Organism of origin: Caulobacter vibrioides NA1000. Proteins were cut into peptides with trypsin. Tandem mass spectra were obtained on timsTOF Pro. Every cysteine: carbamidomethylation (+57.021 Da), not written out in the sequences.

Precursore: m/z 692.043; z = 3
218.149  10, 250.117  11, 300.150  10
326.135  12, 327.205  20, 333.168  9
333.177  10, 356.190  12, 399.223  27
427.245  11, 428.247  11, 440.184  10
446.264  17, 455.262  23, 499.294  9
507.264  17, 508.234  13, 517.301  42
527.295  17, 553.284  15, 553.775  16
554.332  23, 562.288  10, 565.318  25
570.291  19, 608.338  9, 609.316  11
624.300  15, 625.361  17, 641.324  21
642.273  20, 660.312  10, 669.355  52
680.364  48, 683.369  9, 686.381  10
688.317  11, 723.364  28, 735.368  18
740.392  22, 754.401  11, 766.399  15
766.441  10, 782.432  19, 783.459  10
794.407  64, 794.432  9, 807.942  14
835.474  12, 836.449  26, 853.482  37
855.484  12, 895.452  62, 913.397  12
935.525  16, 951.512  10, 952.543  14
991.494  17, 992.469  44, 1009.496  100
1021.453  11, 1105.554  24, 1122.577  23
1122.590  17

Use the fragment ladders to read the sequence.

Since the precursor at m/z 692.043 has charge 3+, its neutral mass is 2073.107 Da.

y series, reading in from the C-terminus, initial value water plus a proton (19.018):
y2 218.149: +199.131 = a gap, perhaps A + K
y3 333.177: +115.028 = D
y4 446.264: +113.087 = L/I
y5 517.301: +71.037 = A
y6 680.364: +163.063 = Y
y7 794.407: +114.043 = N
y8 895.452: +101.045 = T
y9 1009.496: +114.044 = N
y10 1122.577: +113.081 = L/I
Spacing between the final y ion and MH+: 951.54 = a gap, left open

With a proton (1.007) as the starting point, the b ladder from the N-terminus reads:
b(n) 327.205: +326.198 = a gap, left open
b(n) 455.262: +128.057 = Q
b(n) 554.332: +99.070 = V
b(n) 669.355: +115.023 = D
b(n) 782.432: +113.077 = L/I
b(n) 853.482: +71.050 = A
b(n) 952.543: +99.061 = V

So far the sequence reads [gap 326.198]QVDLAVLNTNYALD[gap 199.131], with masses in place of the unread parts. Any L could be I.

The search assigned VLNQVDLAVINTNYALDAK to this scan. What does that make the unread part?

VLN weighs 326.195, for the gap of 326.198.
AK weighs 199.132, for the gap of 199.131.
Calculated mass 2073.111 Da; observed 2073.107 Da.

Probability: 99%
Annotated peaks: y2 218.149, b3 327.205, y3 333.177, internal-VDLA 399.223, y4-H2O 428.247, y4 446.264, b4 455.262, y5-H2O 499.294, y5 517.301, y10-NH3(2+) 553.284, b5 554.332, b6 669.355, y6 680.364, precursor-NH3(3+) 686.381, b7 782.432, y7 794.407, b8-H2O 835.474, b8-NH3 836.449, b8 853.482, y8 895.452, b9-NH3 935.525, b9 952.543, y9-H2O 991.494, y9-NH3 992.469, y9 1009.496, y10-NH3 1105.554, y10 1122.577